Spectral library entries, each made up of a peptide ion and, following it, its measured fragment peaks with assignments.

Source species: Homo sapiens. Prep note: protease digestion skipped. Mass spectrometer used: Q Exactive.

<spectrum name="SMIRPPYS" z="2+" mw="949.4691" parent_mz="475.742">
<mzs>106.050 110.072 120.081 126.055 128.071 136.076 143.082 145.097 149.045 167.056 171.076 187.144 189.087 191.085 201.135 202.119 215.140 217.082 219.080 221.085 223.064 225.043 227.022 239.095 253.165 261.124 270.192 281.052 285.228 295.103 299.062 309.126 313.113 341.689 366.166 369.121 401.231 403.787 409.222 411.759 429.767 436.301 447.774 457.808 463.219 472.236 481.326 488.266 493.765 585.316 599.367 601.295 619.320 627.361 645.371 714.391 732.405 817.439 830.419 843.366 845.435 863.448 962.426 976.461</mzs>
<intensities>4 2 6 2 7 6 42 3 7 9 3 24 4 28 2 3 3 3 9 10 2 16 2 22 9 2 6 3 3 13 18 2 4 4 4 13 2 2 3 2 16 2 2 2 26 2 3 15 2 34 8 3 25 5 2 3 100 15 2 2 5 4 4 2</intensities>
<ann>"y1" "" "" "" "" "imm. Y" "" "" "" "" "" "" "" "a2" "" "" "" "" "b2" "" "" "" "" "" "" "PY internal" "IR internal" "" "" "" "" "" "" "b6^2+" "y3" "" "MIR internal" "" "" "" "" "" "" "" "y4" "" "" "b4" "" "b5" "" "" "y5" "" "" "y6-18" "y6" "a7" "" "" "b7" "y7" "" ""</ann>
</spectrum>
Probability correct: 99%

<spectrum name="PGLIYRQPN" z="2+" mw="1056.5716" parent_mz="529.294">
<mzs>74.061 84.045 84.081 86.061 86.097 89.060 102.055 115.087 116.071 120.081 126.055 127.087 129.102 133.061 133.086 136.076 143.118 155.081 169.133 171.076 171.112 173.092 173.128 175.119 181.097 183.149 189.087 197.129 199.108 199.181 201.124 213.087 219.135 227.103 230.113 240.170 268.165 336.156 353.255 413.126 423.202 431.139 433.207 449.103 449.150 451.229 459.127 477.140 488.246 495.149 504.255 514.271 552.245 660.315 677.337 700.403 709.378 773.398 790.421 828.483 886.480 903.509 943.501 960.522</mzs>
<intensities>9 18 19 16 100 7 21 13 12 16 10 20 31 7 10 12 7 91 7 8 8 10 7 5 6 6 6 5 7 5 13 7 18 7 18 5 45 7 7 9 9 10 24 6 8 6 8 10 9 7 7 8 6 18 68 6 14 17 54 6 7 25 25 75</intensities>
<ann>"" "imm. Q-17" "" "" "imm. L/I" "" "" "" "" "" "" "a2" "" "y1" "" "imm. Y" "GL-28 internal" "b2" "" "" "GL internal" "" "" "" "" "" "" "" "" "" "" "y2-17" "" "" "y2" "a3" "b3" "" "" "" "" "" "" "" "" "" "" "" "" "" "" "y4" "" "y5-17" "y5" "" "" "y6-17" "y6" "" "y7-17" "y7" "y8-17" "y8"</ann>
</spectrum>
Probability correct: 99%

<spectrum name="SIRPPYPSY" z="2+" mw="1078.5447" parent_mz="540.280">
<mzs>86.097 112.087 115.087 116.071 128.107 136.076 157.097 157.109 165.055 167.082 173.104 173.129 182.082 185.092 201.124 203.103 212.140 233.129 251.103 269.113 279.098 329.230 330.181 348.155 357.225 357.701 358.177 366.166 426.282 454.278 469.256 475.268 486.284 509.282 514.274 523.335 550.347 551.335 620.388 627.362 648.382 670.392 680.354 686.399 698.364 714.394 716.384 723.336 783.440 811.446 861.427 862.418 868.467 870.484 879.437 880.455 881.471 898.479</mzs>
<intensities>6 3 3 1 1 15 11 1 9 2 1 20 14 22 3 1 2 1 1 13 3 3 4 4 27 1 3 26 1 8 1 1 2 1 3 7 1 5 1 1 1 1 1 100 3 92 1 5 3 3 3 3 1 12 12 8 2 10</intensities>
<ann>"imm. L/I" "imm. R-17" "" "" "" "imm. Y" "PS-28 internal" "" "" "PS-18 internal" "" "a2" "y1" "PS internal" "b2" "" "" "" "y2-18" "y2" "" "a3" "" "y3-18" "b3" "b6^2+" "PPY internal" "y3" "a4" "b4" "" "" "" "" "RPPY internal" "a5" "" "b5" "" "" "" "" "" "a6" "" "b6" "" "y6" "" "b7" "y7-18" "y7-17" "" "a8" "y7" "" "" "b8"</ann>
</spectrum>
Probability correct: 99%